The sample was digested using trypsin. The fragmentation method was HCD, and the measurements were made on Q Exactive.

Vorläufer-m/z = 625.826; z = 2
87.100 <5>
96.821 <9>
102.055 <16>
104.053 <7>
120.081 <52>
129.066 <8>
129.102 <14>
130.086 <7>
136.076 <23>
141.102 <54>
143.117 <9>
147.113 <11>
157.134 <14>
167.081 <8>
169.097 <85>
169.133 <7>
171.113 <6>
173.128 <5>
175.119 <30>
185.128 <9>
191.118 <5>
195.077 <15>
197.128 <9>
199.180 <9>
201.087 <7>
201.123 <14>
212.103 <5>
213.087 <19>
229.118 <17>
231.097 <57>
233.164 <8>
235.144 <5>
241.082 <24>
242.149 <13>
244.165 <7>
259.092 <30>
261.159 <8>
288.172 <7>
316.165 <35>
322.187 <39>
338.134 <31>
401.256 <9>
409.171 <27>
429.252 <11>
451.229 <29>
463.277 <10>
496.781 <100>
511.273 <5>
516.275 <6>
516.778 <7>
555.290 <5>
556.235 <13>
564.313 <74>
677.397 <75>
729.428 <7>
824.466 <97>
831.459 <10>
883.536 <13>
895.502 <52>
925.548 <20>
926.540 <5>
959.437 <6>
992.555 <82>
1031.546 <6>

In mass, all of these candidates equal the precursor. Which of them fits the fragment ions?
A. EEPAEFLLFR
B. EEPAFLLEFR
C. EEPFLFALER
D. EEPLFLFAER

EEPAFLLEFR, labeled B. b and y ions with a match: 8 for A, 10 for B, 5 for C and 5 for D.

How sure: 0.99
Labelled peaks:
ion	m/z
y1+	175.119
y2+	322.187
y3+	451.229
y4+	564.313
y5+	677.397
y6+	824.466
y7+	895.502
y8+	992.555
y8++	496.781
b2+	259.092
b2-H2O+	241.082
b3-H2O+	338.134
b4-H2O+	409.171
b5-H2O+	556.235
a1+	102.055
a2+	231.097
internal-PA-CO	141.102
internal-PA	169.097
internal-FL-CO	233.164
internal-FL	261.159
internal-PAF	316.165
internal-PAFL	429.252
immonium F	120.081